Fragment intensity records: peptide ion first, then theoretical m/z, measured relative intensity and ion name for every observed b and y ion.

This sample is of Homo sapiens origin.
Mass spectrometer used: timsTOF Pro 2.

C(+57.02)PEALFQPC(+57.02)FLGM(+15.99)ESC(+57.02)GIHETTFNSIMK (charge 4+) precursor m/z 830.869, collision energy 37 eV
(391.2374, 3967) [y(3)] (592.3123, 7276) [y(5)] (604.2924, 7524) [y(10)(2+)] (739.3807, 5126) [y(6)] (840.4284, 7193) [y(7)] (941.4761, 10000) [y(8)] (1070.5187, 3721) [y(9)]

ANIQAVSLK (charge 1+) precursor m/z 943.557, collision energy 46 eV
(347.2289, 8511) [y(3)] (427.2299, 9341) [b(4)] (446.2973, 8594) [y(4)] (498.2671, 10000) [b(5)] (597.3355, 7026) [b(6)] (645.3930, 909) [y(6)] (684.3675, 9009) [b(7)] (797.4516, 5039) [b(8)]

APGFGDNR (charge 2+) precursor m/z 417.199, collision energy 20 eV
(289.1619, 1331) [y(2)] (373.1870, 1015) [b(4)] (404.1888, 960) [y(3)] (461.2103, 2695) [y(4)] (545.2354, 1406) [b(6)] (608.2787, 3184) [y(5)] (665.3002, 10000) [y(6)] (762.3529, 1427) [y(7)]

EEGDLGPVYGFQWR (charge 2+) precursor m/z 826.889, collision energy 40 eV
(259.0925, 2191) [b(2)] (316.1139, 1133) [b(3)] (361.1983, 3425) [y(2)] (431.1409, 3250) [b(4)] (489.2568, 3828) [y(3)] (544.2249, 1890) [b(5)] (601.2464, 2620) [b(6)] (636.3253, 2444) [y(4)]
(693.3467, 8564) [y(5)] (698.2991, 1637) [b(7)] (797.3676, 2468) [b(8)] (856.4100, 6724) [y(6)] (955.4785, 881) [y(7)] (960.4309, 1033) [b(9)] (1017.4524, 1637) [b(10)] (1052.5312, 10000) [y(8)]
(1109.5527, 6147) [y(9)] (1164.5208, 2418) [b(11)] (1222.6367, 1713) [y(10)]

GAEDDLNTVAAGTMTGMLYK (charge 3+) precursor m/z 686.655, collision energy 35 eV
(423.2602, 386) [y(3)] (488.1623, 3347) [b(5)] (601.2464, 3347) [b(6)] (611.3221, 10000) [y(5)] (712.3698, 3306) [y(6)] (816.3370, 2876) [b(8)] (843.4103, 4077) [y(7)] (843.4155, 4636) [y(16)(2+)]
(915.4054, 4207) [b(9)] (944.4580, 2961) [y(8)] (986.4425, 3306) [b(10)] (1001.4794, 5879) [y(9)] (1072.5166, 3005) [y(10)] (1143.5537, 3477) [y(11)]

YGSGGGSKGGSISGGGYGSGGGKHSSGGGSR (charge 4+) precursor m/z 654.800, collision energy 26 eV
(372.6728, 1381) [y(8)(2+)] (422.1670, 4751) [b(5)] (504.7409, 5249) [b(12)(2+)] (548.2569, 994) [b(13)(2+)] (594.2792, 10000) [y(14)(2+)] (607.2794, 4253) [y(7)] (675.8109, 9888) [y(15)(2+)] (694.3155, 4641) [b(8)]
(704.3217, 7847) [y(16)(2+)] (761.3431, 9556) [y(18)(2+)] (804.8591, 9668) [y(19)(2+)] (895.3904, 6021) [b(11)] (936.9272, 5747) [b(23)(2+)] (1008.4745, 5967) [b(12)]

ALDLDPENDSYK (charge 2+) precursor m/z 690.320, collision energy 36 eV
(300.1554, 4590) [b(3)] (413.2395, 2583) [b(4)] (528.2664, 10000) [b(5)] (626.2780, 4590) [y(5)] (755.3206, 2827) [y(6)] (852.3734, 7622) [y(7)] (868.4047, 2869) [b(8)] (967.4003, 2705) [y(8)]
(1080.4844, 3442) [y(9)] (1195.5114, 1721) [y(10)]

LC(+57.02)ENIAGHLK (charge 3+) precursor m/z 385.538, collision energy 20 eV
(260.1969, 4333) [y(2)] (397.2558, 4624) [y(3)] (454.2773, 5791) [y(4)] (517.2075, 5542) [b(4)] (521.2609, 10000) [y(9)(2+)] (525.3143, 8916) [y(5)] (630.2916, 3750) [b(5)] (638.3984, 3291) [y(6)]
(752.4413, 1875) [y(7)]

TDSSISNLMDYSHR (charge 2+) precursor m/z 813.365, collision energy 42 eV
(312.1779, 5078) [y(2)] (562.2732, 7539) [y(4)] (705.3050, 4207) [b(7)] (808.3406, 7065) [y(6)] (818.3890, 8174) [b(8)] (921.4247, 3967) [y(7)] (1035.4677, 2778) [y(8)] (1122.4996, 10000) [y(9)]

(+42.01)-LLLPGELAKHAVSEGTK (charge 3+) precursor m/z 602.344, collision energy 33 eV
(521.2566, 5142) [y(5)] (570.8222, 9502) [y(11)(2+)] (620.3250, 9287) [y(6)] (663.8542, 5713) [y(13)(2+)] (665.3868, 643) [b(6)] (691.3621, 4644) [y(7)] (712.3806, 10000) [y(14)(2+)] (779.4354, 6714) [b(15)(2+)]
(828.4210, 5073) [y(8)] (956.5160, 4785) [y(9)] (1027.5531, 7212) [y(10)] (1140.6372, 2428) [y(11)]

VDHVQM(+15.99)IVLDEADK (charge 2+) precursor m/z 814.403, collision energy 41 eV
(352.1616, 4485) [b(3)] (451.2299, 8477) [b(4)] (462.2195, 5874) [y(4)] (690.3304, 10000) [y(6)] (726.3239, 5874) [b(6)] (789.3989, 2512) [y(7)] (839.4080, 4395) [b(7)] (1051.5604, 2242) [b(9)]
(1166.5874, 3586) [b(10)] (1177.5769, 2556) [y(10)]